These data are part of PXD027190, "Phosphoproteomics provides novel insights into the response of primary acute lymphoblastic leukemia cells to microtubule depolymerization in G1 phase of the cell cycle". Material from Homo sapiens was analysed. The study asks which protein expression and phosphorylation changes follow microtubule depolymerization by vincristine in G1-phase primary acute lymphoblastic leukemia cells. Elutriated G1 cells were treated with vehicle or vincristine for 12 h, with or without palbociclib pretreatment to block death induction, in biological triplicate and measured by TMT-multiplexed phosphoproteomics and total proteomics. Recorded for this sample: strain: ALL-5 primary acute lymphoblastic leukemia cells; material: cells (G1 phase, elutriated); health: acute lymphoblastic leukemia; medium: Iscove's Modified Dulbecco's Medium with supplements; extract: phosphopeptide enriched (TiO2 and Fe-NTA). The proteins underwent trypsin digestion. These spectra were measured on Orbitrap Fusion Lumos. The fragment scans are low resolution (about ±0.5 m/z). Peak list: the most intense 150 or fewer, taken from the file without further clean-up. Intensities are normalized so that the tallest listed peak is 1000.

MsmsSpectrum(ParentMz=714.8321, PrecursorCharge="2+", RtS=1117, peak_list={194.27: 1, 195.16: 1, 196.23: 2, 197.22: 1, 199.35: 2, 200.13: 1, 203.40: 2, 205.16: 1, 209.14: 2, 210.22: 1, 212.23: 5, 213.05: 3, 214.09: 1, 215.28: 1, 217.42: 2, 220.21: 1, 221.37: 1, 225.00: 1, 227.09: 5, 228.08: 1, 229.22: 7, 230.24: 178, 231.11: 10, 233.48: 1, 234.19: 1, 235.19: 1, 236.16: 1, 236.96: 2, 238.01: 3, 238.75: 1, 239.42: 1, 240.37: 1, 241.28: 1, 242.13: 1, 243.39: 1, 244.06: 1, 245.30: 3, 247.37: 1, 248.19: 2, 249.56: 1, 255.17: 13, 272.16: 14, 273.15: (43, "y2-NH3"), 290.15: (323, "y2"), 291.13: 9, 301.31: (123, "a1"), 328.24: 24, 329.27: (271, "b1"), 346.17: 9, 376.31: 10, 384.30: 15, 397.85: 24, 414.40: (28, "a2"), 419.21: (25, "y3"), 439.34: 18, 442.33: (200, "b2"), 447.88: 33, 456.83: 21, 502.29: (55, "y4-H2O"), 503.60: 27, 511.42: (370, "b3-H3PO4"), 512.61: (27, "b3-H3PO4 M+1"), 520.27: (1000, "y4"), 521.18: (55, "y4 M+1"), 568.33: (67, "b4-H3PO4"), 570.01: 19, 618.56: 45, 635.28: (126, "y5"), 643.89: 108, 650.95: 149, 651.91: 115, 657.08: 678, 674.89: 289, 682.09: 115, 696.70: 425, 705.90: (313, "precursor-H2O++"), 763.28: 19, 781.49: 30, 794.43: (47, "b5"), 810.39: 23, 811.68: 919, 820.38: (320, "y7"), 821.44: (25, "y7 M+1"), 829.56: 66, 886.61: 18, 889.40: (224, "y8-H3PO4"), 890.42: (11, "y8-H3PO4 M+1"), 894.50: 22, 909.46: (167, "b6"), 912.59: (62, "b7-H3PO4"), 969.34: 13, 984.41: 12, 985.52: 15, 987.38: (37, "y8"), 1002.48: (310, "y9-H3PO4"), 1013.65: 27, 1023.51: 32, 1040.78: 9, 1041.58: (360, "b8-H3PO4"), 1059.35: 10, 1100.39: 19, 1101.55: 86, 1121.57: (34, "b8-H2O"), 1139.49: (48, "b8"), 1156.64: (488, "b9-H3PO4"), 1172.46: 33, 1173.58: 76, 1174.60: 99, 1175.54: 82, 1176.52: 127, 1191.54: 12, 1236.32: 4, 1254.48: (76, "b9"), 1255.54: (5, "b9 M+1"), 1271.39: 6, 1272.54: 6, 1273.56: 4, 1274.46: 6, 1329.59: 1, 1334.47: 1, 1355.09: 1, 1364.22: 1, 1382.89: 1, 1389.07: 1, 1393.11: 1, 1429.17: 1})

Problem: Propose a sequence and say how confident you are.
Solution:
#1 (tmt)-VLS(ph)GQDTEDR 99%

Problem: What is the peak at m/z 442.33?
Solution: The identity of the m/z 442.33 peak is b2: the first 2 residues (VL), charge 1+.

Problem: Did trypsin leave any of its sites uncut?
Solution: There are none.

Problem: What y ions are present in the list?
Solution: y2, y3, y4, y5, y7 and y8.